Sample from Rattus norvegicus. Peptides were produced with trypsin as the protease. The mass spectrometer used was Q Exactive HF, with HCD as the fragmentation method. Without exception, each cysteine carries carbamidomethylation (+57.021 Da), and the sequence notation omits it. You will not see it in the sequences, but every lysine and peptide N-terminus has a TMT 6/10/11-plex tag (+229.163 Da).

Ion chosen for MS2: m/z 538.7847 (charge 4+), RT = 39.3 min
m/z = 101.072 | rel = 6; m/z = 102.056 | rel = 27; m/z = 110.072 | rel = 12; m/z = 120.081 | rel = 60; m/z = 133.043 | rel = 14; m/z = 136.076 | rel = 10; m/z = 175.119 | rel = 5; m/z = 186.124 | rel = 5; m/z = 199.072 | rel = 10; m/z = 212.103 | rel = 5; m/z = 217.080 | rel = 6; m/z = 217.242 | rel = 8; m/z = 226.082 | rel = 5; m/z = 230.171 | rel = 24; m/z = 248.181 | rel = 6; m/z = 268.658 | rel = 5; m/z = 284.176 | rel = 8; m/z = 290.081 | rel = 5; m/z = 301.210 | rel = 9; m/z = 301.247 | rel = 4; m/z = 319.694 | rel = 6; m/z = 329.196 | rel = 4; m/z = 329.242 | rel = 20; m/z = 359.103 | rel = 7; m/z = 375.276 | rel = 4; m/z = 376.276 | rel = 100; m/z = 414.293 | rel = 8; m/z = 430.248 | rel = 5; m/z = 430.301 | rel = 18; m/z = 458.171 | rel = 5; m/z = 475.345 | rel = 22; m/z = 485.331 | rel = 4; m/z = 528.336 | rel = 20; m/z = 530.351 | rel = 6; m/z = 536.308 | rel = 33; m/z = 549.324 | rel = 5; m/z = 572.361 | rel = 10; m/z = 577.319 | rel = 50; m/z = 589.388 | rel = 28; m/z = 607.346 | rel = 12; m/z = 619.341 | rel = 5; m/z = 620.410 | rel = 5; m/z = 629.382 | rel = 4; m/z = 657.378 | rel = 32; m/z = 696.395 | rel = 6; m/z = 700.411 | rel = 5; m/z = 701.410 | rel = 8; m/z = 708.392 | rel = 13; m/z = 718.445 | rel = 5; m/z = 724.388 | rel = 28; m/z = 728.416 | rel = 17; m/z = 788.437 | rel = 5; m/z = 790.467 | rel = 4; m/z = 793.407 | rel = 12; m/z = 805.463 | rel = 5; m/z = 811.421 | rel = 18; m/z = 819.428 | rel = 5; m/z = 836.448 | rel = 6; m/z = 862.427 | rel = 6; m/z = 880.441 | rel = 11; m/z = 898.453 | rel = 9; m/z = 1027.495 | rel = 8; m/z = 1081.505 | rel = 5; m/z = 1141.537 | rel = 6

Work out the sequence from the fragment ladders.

The precursor, m/z 538.7847 with charge state 4+, has neutral mass 2151.110 Da.

y ladder, starting at 19.018 for water plus a proton, read from the C-terminus:
y1 376.276: +357.258 = K(+229.16)
y2 536.308: +160.032 = C(+57.02)
y3 607.346: +71.038 = A
y4 708.392: +101.046 = T
y5 836.448: +128.056 = Q
Final y -> MH+: 1315.67 = residues not identified by this step

b ladder as read from the N-terminus, with a proton (1.007) as the base:
b1 301.210: +300.203 = A with the terminal +229.16
b2 414.293: +113.083 = L/I
b3 528.336: +114.043 = N
b4 657.378: +129.042 = E
b5 728.416: +71.038 = A

Across the two ladders, b 728.416 to the complement of y 836.448: 588.26 = residues not identified by this step

These steps get as far as ALNEA[588.26 Da]QTACK, leaving the gaps open. I and L are not distinguished.

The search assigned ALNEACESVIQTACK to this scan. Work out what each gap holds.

588.26: C[Carbamidomethyl]ESVI, 588.258 by calculation
The peptide's calculated mass is 2151.107 Da.

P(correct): 99%
Explained peaks:
376.276	y1
536.308	y2
268.658	y2^2
607.346	y3
708.392	y4
836.448	y5
301.210	b1
414.293	b2
528.336	b3
657.378	b4
728.416	b5
819.428	y5-17
629.382	a4
101.072	imm Q
102.056	imm E
133.043	imm C(cam)
230.171	intact tag
Probably co-isolated: AEFFSSENVK (3+, m/z 539.30): b2 430.248, y2 475.345, b3 577.319, y3 589.388, b4 724.388, y5 805.463, b5 811.421, b6 898.453, b7 1027.495, b8 1141.537